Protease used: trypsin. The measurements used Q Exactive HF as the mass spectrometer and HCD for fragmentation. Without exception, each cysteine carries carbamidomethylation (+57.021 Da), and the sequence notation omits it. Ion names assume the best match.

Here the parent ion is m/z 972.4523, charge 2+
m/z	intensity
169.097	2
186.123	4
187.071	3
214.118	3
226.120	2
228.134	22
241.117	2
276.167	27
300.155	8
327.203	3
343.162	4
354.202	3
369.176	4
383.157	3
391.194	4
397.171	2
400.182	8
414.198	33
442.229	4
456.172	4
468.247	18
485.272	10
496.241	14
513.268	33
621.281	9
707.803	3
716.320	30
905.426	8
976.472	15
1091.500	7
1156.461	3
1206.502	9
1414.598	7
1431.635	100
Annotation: 186.12 [NV-28 internal] | 187.07 [b2] | 214.12 [NV internal] | 226.12 [PQ internal] | 228.13 [LN internal] | 276.17 [y2] | 300.16 [b3] | 327.20 [LNV internal] | 343.16 [DLN internal] | 391.19 [y3] | 397.17 [b4-17] | 414.20 [b4] | 442.23 [DLNV internal] | 456.17 [PQDD internal] | 485.27 [a5] | 496.24 [b5-17] | 513.27 [b5] | 621.28 [y5] | 707.80 [y13-17^2+] | 716.32 [y13^2+] | 905.43 [y8] | 976.47 [y9] | 1091.50 [y10] | 1414.60 [y13-17] | 1431.64 [y13]
Interpretation: ADLNVPQDDAGNITEDTR (confidence 99%)
Mods: none
Chemical formula: C78H126N24O34
Monoisotopic mass: 1942.8868 Da
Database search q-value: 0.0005
Observed mass: 1942.890 Da
Order not fixed by the main ion series: A1-D2, P6-D8, G11-I13, T14-E15, T17-R18